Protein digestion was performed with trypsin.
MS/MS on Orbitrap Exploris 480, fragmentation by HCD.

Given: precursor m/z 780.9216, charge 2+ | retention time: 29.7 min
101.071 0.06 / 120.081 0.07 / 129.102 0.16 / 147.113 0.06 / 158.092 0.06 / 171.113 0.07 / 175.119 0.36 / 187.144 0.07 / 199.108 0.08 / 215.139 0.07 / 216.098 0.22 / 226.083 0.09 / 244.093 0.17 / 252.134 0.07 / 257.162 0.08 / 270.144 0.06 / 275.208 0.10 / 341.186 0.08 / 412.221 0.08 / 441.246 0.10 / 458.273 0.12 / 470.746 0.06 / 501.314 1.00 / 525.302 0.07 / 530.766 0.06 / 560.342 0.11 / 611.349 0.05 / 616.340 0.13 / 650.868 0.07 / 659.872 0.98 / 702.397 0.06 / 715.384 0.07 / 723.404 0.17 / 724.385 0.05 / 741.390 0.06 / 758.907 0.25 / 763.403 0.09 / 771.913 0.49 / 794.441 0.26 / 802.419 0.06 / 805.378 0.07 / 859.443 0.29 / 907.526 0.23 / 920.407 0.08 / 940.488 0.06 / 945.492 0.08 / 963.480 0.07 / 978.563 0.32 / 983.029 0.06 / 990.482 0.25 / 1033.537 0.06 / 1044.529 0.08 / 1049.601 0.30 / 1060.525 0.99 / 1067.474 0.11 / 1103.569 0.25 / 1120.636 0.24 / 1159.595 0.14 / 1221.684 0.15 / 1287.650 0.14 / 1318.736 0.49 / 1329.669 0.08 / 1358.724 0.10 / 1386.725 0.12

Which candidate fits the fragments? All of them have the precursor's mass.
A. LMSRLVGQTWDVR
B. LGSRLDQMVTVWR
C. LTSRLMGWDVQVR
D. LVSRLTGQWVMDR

Option C.

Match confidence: 0.99
Labelled peaks: {"101.071": "Imm-Q", "158.092": "y1-NH3", "175.119": "y1", "187.144": "a2", "215.139": "b2", "257.162": "y2-NH3", "441.246": "b4-NH3", "458.273": "b4", "501.314": "y4", "530.766": "b9(2+)", "616.340": "y5", "702.397": "b6", "724.385": "y12(2+)", "771.913": "p-H2O(2+)", "802.419": "y6", "859.443": "y7", "945.492": "b8", "990.482": "y8", "1060.525": "b9", "1103.569": "y9", "1159.595": "b10", "1287.650": "b11", "1329.669": "y11-NH3", "1358.724": "a12", "1386.725": "b12"}